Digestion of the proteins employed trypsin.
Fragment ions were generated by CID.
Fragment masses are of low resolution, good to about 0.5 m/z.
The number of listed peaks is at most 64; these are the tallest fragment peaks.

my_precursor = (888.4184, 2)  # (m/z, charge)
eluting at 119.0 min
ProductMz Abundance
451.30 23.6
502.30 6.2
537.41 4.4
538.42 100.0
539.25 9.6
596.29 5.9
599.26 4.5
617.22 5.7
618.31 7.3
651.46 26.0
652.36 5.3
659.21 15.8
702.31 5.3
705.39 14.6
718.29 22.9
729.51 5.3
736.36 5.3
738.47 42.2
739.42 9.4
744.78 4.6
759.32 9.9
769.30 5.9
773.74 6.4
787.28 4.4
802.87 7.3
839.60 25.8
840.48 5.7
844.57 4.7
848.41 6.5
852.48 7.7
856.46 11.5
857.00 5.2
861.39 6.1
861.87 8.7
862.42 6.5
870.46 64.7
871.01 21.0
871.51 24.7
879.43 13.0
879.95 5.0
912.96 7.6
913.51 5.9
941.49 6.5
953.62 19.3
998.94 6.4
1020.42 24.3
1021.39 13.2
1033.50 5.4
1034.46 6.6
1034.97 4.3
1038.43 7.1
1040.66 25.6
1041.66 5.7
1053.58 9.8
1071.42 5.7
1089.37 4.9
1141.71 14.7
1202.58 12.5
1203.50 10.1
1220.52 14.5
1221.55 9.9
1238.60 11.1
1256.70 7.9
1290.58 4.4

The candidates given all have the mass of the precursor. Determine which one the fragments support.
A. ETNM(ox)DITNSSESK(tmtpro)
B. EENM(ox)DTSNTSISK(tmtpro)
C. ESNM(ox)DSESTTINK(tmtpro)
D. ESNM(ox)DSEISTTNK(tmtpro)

Choose B, EENM(ox)DTSNTSISK(tmtpro).

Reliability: very high, 99%
Assigned peaks: 538.42: y2; 738.47: y4; 651.46: y3; 839.60: y5; 1040.66: y7; 1020.42: b9-H2O; 451.30: y1; 718.29: b6-H2O; 953.62: y6; 1141.71: y8; 1220.52: b11-H2O; 879.43: prec-H2O++; 1238.60: b11; 539.25: y2 isotope; 739.42: y4 isotope; 1256.70: y9; 618.31: b5-NH3; 1038.43: b9; 502.30: b4-H2O; 1041.66: y7 isotope; 840.48: y5 isotope; 617.22: b5-H2O; 736.36: b6; 652.36: y3 isotope